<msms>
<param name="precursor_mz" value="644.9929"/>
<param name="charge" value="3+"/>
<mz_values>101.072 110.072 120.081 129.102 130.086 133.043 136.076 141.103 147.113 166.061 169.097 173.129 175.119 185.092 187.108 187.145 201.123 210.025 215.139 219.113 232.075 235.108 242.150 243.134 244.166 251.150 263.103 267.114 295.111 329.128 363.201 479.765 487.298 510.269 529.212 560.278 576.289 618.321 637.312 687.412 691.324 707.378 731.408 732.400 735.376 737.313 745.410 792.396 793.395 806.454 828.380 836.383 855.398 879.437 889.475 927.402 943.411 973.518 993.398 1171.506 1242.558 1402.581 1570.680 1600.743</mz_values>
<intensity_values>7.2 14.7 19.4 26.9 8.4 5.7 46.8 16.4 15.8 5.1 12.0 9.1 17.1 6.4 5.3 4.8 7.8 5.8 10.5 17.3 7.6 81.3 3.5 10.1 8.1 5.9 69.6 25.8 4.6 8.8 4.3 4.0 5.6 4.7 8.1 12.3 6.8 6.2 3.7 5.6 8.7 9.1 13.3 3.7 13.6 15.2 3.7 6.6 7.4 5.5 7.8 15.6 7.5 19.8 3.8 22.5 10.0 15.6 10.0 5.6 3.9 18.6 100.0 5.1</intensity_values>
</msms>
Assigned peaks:
| m/z | ion |
|---|---|
| 175.12 | y_1+ |
| 363.20 | y_3+ |
| 510.27 | y_4+ |
| 735.38 | y_6+ |
| 792.40 | y_7+ |
| 879.44 | y_8+ |
| 251.15 | b_2+ |
| 707.38 | b_7+ |
| 806.45 | b_8+ |
| 576.29 | b_6-H2O+ |
| 889.48 | b_9-H2O+ |
| 101.07 | Imm-Q |
| 110.07 | Imm-H |
| 120.08 | Imm-F |
Suggested sequence: LHNGATLVTM(ox)SGPQFSTR 0.90
Calculated mass: 1931.9523 Da | Intensity explained: 16% | Bond coverage: 9 of 17 | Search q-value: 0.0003 | Organism: Trypanosoma brucei | Order not fixed by the main ion series: L1-H2, N3-L7, T9-M10, P13-Q14, S16-T17

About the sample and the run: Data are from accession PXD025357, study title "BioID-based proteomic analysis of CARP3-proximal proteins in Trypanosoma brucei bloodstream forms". The sample originates from Trypanosoma brucei. Recorded for this sample: material: cells; time: bloodstream form. The digest was prepared with trypsin. Spectrometer: Q Exactive. The peak lists were processed by MaxQuant, which moves fragments of known charge to their 1+ m/z.